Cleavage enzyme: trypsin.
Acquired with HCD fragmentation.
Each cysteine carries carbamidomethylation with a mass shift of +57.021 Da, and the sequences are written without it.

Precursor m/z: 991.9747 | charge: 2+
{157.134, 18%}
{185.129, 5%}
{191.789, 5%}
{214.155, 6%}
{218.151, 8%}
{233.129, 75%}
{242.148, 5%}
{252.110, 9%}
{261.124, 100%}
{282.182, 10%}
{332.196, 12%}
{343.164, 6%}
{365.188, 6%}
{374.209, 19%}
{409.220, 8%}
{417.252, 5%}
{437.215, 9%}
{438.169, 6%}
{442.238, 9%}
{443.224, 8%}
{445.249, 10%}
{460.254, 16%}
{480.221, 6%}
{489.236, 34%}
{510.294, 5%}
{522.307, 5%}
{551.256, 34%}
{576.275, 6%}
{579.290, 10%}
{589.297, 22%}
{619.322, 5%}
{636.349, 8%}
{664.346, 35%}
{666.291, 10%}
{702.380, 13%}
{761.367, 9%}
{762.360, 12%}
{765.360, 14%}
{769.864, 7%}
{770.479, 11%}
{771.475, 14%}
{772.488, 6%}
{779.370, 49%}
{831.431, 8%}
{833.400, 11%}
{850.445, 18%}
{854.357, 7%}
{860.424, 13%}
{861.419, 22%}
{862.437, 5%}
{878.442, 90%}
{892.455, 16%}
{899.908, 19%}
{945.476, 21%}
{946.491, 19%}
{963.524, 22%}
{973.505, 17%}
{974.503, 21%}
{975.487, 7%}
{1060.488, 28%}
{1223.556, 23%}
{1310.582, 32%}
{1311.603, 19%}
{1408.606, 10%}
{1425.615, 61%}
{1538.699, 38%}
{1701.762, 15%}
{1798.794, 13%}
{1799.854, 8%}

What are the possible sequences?
ALPYIDSYDNELEQNAK, 0.99

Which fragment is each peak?
1425.615 (y(12)) | 1538.699 (y(13)) | 489.236 (int. PYID) | 1310.582 (y(11)) | 1060.488 (y(9)) | 1223.556 (y(10)) | 589.297 (y(5)) | 945.476 (y(8)) | 374.209 (int. LPY) | 899.908 (y(15)(2+)) | 157.134 (a(2)) | 460.254 (y(4)) | 1701.762 (y(14)) | 702.380 (y(6)) | 1798.794 (y(15)) | 332.196 (y(3)) | 1408.606 (y(12)-NH3) | 445.249 (b(4)) | 282.182 (b(3)) | 442.238 (y(4)-H2O) | 218.151 (y(2)) | 443.224 (y(4)-NH3) | 831.431 (y(7)) | 769.864 (y(13)(2+)) | 417.252 (a(4)) | 185.129 (b(2))